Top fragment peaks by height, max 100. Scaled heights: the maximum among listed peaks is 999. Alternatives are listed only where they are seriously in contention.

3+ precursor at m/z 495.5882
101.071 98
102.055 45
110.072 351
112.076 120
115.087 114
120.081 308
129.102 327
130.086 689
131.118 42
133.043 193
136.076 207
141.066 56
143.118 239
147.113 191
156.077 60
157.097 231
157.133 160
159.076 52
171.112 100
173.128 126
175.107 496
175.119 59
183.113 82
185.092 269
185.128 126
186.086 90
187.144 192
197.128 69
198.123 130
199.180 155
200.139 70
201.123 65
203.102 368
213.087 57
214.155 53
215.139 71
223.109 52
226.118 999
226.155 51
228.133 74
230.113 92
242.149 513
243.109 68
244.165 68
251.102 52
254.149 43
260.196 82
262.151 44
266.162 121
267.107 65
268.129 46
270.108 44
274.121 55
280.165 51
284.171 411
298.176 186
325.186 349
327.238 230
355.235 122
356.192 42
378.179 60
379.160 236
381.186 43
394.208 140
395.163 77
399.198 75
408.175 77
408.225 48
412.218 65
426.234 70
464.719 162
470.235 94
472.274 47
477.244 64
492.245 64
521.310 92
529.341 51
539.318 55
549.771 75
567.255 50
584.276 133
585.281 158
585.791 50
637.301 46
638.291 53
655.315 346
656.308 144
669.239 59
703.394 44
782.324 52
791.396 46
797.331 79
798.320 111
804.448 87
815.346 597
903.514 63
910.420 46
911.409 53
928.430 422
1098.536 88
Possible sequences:
- TTLAGIIC[+57.0215]ANADHK - confident
Mods: carbamidomethylation on C8
Formula: C62H105N19O21S
Calculated mass: 1483.7453 Da
Error: -1.7 ppm
Bonds covered: 10 of 13
Measured neutral mass: 1483.743 Da
Order not fixed by the main ion series: L3-A4, G5-I6
Peak annotations:
imm(H): 110.07
y1-H2O: 129.10
y1-NH3: 130.09
imm(C(cam)): 133.04
internal GI-CO: 143.12
y1: 147.11
internal LA-CO: 157.13
internal GI: 171.11
a2: 175.11
b2-H2O: 185.09
internal LA: 185.13
internal AN: 186.09
internal TL-CO: 187.14
internal TL-H2O: 197.13
b2: 203.10
internal TL: 215.14
internal LAG: 242.15
y2-H2O: 266.16
internal IC[+57.0215]: 274.12
y2: 284.17
b3-H2O: 298.18
internal LAGI: 355.24
y3-H2O: 381.19
y3: 399.20
y7 2+: 408.18
b5-H2O: 426.23
y8 2+: 464.72
y4: 470.24
b6-H2O: 539.32
y10 2+: 549.77
y5-NH3: 567.26
y5: 584.28
y6-H2O: 637.30
y6-NH3: 638.29
y6: 655.32
y7-H2O: 797.33
y7-NH3: 798.32
y7: 815.35
y8-H2O: 910.42
y8-NH3: 911.41
y8: 928.43
y10: 1098.54

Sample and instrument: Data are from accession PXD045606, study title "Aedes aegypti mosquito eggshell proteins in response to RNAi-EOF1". The sample material stems from Aedes aegypti aegypti. Eggshells enriched by Dounce homogenization and filtration, extracted in 6 M guanidine HCl, ethanol precipitated, run 1 cm into SDS-PAGE gel, in-gel trypsin/LysC digestion, Q Exactive Plus nanoESI LC-MS/MS. Experimental condition: material: eggshell from mature ovarian follicles; extract: 6 M guanidine hydrochloride extraction, gel band; time: 4 days after blood meal. enzyme=trypsin. Note that the instrument was Q Exactive Plus.